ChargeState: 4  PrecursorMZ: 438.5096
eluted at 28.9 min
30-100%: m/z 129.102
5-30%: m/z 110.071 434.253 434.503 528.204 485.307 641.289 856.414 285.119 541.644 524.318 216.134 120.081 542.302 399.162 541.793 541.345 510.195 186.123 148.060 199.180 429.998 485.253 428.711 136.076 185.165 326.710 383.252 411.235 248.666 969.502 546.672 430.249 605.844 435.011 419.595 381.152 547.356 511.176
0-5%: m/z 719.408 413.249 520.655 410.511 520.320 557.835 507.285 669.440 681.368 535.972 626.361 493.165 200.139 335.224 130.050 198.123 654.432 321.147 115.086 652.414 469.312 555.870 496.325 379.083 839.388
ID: KGKNIKIISKIENHE (prob. 99%)
Formula: C77H135N23O23; Protein: Pyruvate kinase PKM (PKM, P14618); Position in protein: 261-275; Measured neutral mass: 1750.009 Da; Order taken from the database: N4-I5, S9-K10
Marked peaks: 110.07: immonium H; 130.05: y1-H2O; 148.06: y1; 186.12: b2; 198.12: internal SK-H2O; 216.13: internal SK; 285.12: y2; 321.15: y5(2+); 326.71: b6-NH3(2+); 335.22: b6(2+); 381.15: y3-H2O; 383.25: b7-NH3(2+); 399.16: y3; 411.24: b4-NH3; 413.25: internal GKNI; 428.71: y7(2+); 434.25: prec-NH3(4+); 434.50: prec-NH3(4+) iso1; 469.31: internal NIKI; 485.25: y8(2+); 510.20: y4-H2O; 511.18: y4-NH3; 524.32: b5-NH3; 528.20: y4; 541.35: b5; 541.64: y14(3+); 541.79: y9(2+); 547.36: b10-NH3(2+); 555.87: b10(2+); 605.84: y10(2+); 641.29: y5; 652.41: b6-NH3; 669.44: b6; 719.41: y12(2+); 839.39: y7-NH3; 856.41: y7; 969.50: y8

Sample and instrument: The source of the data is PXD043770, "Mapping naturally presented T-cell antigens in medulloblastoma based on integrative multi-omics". The sample was taken from Homo sapiens. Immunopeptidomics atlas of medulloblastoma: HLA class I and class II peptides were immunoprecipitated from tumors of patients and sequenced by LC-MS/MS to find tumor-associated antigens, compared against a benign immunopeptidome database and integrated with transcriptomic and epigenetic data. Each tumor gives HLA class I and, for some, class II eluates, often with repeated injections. Sample conditions: material: brain tumor tissue; clinical group: medulloblastoma; extract: HLA class II immunoprecipitation (Tü39 and L243). Sample preparation did not include digestion with a protease. Instrument used: Orbitrap Fusion Lumos. Fragmentation used: HCD.